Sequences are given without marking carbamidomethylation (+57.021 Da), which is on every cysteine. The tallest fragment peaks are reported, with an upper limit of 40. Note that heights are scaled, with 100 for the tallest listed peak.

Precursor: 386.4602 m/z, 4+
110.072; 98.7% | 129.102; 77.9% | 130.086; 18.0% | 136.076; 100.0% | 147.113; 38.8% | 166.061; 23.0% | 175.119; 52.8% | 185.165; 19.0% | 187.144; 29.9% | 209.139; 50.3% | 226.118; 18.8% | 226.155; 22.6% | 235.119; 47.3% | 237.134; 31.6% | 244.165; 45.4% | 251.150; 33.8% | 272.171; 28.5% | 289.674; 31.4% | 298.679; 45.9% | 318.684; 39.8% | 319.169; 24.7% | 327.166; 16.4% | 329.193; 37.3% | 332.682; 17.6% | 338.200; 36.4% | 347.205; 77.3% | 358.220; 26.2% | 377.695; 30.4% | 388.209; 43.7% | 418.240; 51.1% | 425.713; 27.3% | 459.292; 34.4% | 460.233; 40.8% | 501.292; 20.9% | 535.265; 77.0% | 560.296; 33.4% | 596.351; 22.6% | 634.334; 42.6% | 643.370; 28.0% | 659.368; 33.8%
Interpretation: LHHLYADPHSKPK
ID confidence: 99%
Formula: C71H107N21O18 | Precursor error: +0.9 ppm | Taxon: Phaffia rhodozyma | Neutral mass: 1541.812 Da | Stretches of unproven order: L1-H2, A6-D7, S10-K11
Marked peaks: 147.113: y1, 244.165: y2, 459.292: y4, 596.351: y5, 298.679: y5++, 347.205: y6++, 251.150: b2, 388.209: b3, 501.292: b4, 332.682: b5++, 425.713: b7++, 129.102: y1-H2O, 130.086: y1-NH3, 226.155: y2-H2O, 289.674: y5-H2O++, 338.200: y6-H2O++, 235.119: internal PH, 110.072: immonium H, 136.076: immonium Y

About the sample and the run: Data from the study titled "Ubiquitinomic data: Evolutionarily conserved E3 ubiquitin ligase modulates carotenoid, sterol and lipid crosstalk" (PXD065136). The sample was obtained from Phaffia rhodozyma. The sample: strain: CBS 6938; material: cells; time: 12 h culture; extract: K-ε-GG ubiquitin remnant peptide enrichment. Proteolysis: trypsin. Precursors were fragmented using HCD; instrument: Q Exactive HF-X.